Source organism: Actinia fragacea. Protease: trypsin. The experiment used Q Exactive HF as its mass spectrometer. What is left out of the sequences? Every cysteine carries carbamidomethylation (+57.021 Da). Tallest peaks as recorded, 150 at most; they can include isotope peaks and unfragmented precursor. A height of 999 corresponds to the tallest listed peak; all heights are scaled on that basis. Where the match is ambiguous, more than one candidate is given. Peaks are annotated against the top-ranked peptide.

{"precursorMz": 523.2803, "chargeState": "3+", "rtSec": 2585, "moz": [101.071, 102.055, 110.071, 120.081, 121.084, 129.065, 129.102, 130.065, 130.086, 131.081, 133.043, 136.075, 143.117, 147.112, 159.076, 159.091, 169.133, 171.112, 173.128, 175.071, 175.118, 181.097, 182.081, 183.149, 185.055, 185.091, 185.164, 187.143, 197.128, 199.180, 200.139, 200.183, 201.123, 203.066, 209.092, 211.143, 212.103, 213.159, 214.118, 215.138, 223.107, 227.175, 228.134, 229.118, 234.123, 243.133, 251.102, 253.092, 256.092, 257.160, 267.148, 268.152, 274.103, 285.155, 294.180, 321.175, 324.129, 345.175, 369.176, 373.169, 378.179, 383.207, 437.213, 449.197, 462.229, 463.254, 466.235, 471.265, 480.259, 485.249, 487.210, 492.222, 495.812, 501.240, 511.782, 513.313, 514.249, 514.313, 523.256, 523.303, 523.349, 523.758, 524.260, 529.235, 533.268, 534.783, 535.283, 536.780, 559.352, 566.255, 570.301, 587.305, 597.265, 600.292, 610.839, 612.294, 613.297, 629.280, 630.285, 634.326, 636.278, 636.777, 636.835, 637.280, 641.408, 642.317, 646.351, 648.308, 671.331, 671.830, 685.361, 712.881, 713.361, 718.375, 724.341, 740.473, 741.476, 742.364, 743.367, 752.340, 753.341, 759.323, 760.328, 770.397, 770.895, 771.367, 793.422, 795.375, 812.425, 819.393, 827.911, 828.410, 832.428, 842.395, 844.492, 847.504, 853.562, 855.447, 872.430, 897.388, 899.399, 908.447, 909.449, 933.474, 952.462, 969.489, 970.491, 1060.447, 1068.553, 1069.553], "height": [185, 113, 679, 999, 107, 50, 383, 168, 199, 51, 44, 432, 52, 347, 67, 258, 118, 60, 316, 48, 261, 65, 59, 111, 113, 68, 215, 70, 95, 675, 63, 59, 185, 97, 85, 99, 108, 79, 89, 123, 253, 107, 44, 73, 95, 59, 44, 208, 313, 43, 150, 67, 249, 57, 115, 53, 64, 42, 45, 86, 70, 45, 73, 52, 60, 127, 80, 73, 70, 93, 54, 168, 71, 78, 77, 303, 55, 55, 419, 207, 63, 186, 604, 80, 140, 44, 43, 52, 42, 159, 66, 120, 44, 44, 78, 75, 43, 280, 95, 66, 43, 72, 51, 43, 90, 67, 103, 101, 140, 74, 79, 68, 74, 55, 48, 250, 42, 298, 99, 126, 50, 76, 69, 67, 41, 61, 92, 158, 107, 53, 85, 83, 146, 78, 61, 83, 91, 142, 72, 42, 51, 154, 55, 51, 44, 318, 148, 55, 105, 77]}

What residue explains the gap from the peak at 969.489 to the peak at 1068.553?
With a residue mass of 99.068, valine (V) matches the gap of 99.064.

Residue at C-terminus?
Residue: lysine (K).

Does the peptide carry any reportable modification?
Negative.

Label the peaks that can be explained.
imm H = 110.071; y1-H2O = 129.102; y1-NH3 = 130.086; imm C(cam) = 133.043; y1 = 147.112; a2 = 199.180; y2-H2O = 200.139; a2 isotope = 200.183; y2-NH3 = 201.123; b2 = 227.175; internal DSA-H2O = 256.092; internal DSA = 274.103; internal AVN = 285.155; internal DSAV = 373.169; y3 = 378.179; y8(2+) = 485.249; y4 = 492.222; y9(2+) = 534.783; y9(2+) isotope = 535.283; y10(2+) = 570.301; y5 = 629.280; y5 isotope = 630.285; y12(2+) = 671.331; y12(2+) isotope = 671.830; y6 = 742.364; y6 isotope = 743.367; y7 = 855.447; y8-NH3 = 952.462; y8 = 969.489; y8 isotope = 970.491; y9 = 1068.553; y9 isotope = 1069.553

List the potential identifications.
  IIDSAVNILHNCAK | very strong, 99%
Another precursor seems to contribute: VIQPDDGFDDHIVKPIQR/4 at m/z 523.78, with y1 = 175.118; b2 = 213.159; y4 = 513.313; y5 = 641.408; y6 = 740.473; y7 = 853.562